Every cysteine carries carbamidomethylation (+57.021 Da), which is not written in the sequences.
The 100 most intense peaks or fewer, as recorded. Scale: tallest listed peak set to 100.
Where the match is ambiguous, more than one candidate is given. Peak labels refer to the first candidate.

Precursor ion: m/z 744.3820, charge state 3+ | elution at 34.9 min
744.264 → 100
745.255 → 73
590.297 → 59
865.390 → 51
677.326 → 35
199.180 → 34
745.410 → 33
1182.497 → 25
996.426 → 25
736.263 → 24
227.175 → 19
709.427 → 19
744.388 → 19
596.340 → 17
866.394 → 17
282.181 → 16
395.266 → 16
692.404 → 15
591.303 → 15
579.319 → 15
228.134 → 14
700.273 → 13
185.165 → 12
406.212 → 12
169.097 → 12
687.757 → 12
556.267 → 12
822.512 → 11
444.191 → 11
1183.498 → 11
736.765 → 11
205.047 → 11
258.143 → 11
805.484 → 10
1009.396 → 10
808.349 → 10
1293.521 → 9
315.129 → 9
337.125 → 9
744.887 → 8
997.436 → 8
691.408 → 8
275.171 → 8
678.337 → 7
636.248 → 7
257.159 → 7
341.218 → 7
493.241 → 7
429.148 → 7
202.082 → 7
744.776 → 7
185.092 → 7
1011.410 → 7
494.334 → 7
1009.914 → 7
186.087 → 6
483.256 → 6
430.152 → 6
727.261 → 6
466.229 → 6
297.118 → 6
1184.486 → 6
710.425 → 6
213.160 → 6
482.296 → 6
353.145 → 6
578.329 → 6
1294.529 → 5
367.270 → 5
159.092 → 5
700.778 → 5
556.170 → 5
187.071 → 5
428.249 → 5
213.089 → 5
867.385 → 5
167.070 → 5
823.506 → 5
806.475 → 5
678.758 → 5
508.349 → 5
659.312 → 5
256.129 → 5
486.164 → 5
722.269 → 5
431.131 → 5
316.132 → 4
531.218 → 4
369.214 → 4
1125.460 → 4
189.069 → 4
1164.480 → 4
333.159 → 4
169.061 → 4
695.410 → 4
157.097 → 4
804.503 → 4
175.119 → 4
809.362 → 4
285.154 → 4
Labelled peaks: y(2) = 275.171 | y(3) = 406.212 | y(4) = 493.241 | y(5) = 590.297 | y(6) = 677.326 | y(8) = 865.390 | y(9) = 996.426 | y(10) = 1125.460 | y(11) = 1182.497 | b(2) = 227.175 | b(3) = 341.218 | b(4) = 428.249 | b(6) = 596.340 | b(7) = 709.427 | b(8) = 822.512 | y(2)-H2O = 257.159 | y(2)-NH3 = 258.143 | y(6)-H2O = 659.312 | y(11)-H2O = 1164.480 | y(12)-NH3 = 1293.521 | b(6)-H2O = 578.329 | b(6)-NH3 = 579.319 | b(7)-H2O = 691.408 | b(7)-NH3 = 692.404 | b(8)-H2O = 804.503 | b(8)-NH3 = 805.484 | a(2) = 199.180 | int(SP-CO) = 157.097 | int(GE-H2O) = 169.061 | int(PA) = 169.097 | int(SP) = 185.092 | int(LV-CO) = 185.165 | int(QG) = 186.087 | int(GE) = 187.071 | int(MG) = 189.069 | int(NS) = 202.082 | int(LV) = 213.160 | int(IN) = 228.134 | int(SPA) = 256.129 | int(PAL) = 282.181 | int(VQG) = 285.154 | int(QGE-H2O) = 297.118 | int(QGE) = 315.129 | int(MSP) = 316.132 | int(SPAL) = 369.214 | int(PALL) = 395.266 | int(PSMQ) = 444.191 | int(PALLV) = 494.334 | y(5)+i = 591.303 | b(7)+i = 710.425 | y(8)+i = 866.394 | y(9)+i = 997.436 | y(11)+i = 1183.498 | y(12)-NH3+i = 1294.529
Peptide call: LINSPALLVQGEMGMSPSMQK
Confidence: high, 99%
Other contenders: none
Bonds covered: 15 of 20 | Protein: Heat shock protein 90, putative (PF3D7_1443900, Q8IL32) | Location: 691-711 | Species: Plasmodium falciparum | Measured neutral mass: 2230.124 Da | Order not fixed by the main ion series: P5-A6, V9-Q10, G14-M15, Q20-K21

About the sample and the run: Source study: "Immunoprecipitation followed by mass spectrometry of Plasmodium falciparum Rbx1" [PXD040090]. Taxon: Plasmodium falciparum 3D7. The sample: genotype: episomal PfRbx1-myc expression; treatment: Myc-Trap immunoprecipitation; extract: anti-Myc immunoprecipitate eluate. Protease for the digest: trypsin. MS2 spectra: HCD, acquired on Q Exactive HF.